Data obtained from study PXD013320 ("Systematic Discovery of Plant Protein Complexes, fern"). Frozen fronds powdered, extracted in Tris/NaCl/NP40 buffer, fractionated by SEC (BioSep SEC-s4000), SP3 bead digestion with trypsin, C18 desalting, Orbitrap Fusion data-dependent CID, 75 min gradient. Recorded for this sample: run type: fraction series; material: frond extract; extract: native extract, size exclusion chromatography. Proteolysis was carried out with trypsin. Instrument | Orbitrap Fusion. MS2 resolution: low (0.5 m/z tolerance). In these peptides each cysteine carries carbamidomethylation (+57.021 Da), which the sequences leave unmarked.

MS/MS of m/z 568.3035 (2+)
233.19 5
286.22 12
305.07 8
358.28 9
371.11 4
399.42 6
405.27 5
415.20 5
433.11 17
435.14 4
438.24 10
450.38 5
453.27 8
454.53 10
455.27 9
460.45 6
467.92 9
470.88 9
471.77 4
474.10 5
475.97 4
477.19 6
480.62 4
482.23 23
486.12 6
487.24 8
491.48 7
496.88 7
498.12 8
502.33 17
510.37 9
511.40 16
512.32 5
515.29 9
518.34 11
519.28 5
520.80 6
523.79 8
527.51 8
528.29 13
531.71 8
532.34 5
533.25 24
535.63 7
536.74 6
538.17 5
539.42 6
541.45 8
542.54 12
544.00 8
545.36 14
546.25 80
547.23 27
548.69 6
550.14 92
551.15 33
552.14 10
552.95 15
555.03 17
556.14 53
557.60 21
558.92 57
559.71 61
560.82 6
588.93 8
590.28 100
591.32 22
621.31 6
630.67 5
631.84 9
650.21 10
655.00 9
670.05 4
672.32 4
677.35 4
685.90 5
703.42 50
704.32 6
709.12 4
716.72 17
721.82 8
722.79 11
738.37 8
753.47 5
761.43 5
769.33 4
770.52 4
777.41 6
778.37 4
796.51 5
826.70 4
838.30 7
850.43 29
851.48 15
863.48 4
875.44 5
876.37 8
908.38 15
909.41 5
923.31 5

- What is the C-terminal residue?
  Lysine, K.

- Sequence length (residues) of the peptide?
  Its length is 11 residues.

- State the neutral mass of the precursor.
  1134.592 Da. Working: subtract the proton mass 1.00728 from the m/z, then multiply by 2.

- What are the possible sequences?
  1. GDIFLGDLSAK, 0.99

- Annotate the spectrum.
  305.07 [y3], 533.25 [y5], 590.28 [y6], 703.42 [y7], 850.43 [y8], 482.23 [y9++], 286.22 [b3], 433.11 [b4], 546.25 [b5], 515.29 [y5-H2O], 415.20 [b4-H2O], 528.29 [b5-H2O], 405.27 [a4], 559.71 [parent-H2O++], 547.23 [b5 isotope], 591.32 [y6 isotope], 704.32 [y7 isotope], 851.48 [y8 isotope]

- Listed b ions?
  b3, b4 and b5.

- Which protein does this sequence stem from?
  Uncharacterized protein (KP509_15G065100, A0A8T2T805), residues 49 to 59.